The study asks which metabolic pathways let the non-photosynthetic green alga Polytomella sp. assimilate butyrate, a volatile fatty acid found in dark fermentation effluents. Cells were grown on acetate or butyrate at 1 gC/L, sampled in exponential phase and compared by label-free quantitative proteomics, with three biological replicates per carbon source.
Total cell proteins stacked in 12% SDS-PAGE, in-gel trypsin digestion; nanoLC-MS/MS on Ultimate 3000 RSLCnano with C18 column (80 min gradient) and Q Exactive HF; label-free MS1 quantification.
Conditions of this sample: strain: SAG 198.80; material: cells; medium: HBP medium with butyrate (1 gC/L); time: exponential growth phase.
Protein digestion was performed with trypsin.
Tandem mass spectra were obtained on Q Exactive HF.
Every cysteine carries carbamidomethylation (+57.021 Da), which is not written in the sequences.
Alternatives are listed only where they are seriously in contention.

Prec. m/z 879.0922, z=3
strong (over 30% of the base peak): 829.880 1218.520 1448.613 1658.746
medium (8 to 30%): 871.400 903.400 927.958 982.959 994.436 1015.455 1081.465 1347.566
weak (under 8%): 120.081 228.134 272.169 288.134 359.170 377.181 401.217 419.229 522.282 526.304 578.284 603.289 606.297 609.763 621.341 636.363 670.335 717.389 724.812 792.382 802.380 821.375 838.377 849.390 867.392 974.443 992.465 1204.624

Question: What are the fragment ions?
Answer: F immonium (120.081), internal VQ (228.134), y2+ (272.169), internal GFTA (377.181), b4-H2O+ (401.217), b4+ (419.229), y5+ (606.297), y10++ (609.763), b7+ (717.389), y12++ (724.812), y6+ (792.382), y14-NH3++ (821.375), y14++ (829.880), y15-CH4SO++ (871.400), y15++ (903.400), y8+ (994.436), y17-NH3++ (1015.455), y9+ (1081.465), y10+ (1218.520), y11+ (1347.566), y12+ (1448.613), y14+ (1658.746)

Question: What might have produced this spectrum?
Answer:
- LGFTAVQLM[Oxidation]PLTEHSDSWGYNPR (0.99)

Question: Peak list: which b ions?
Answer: b4 and b7.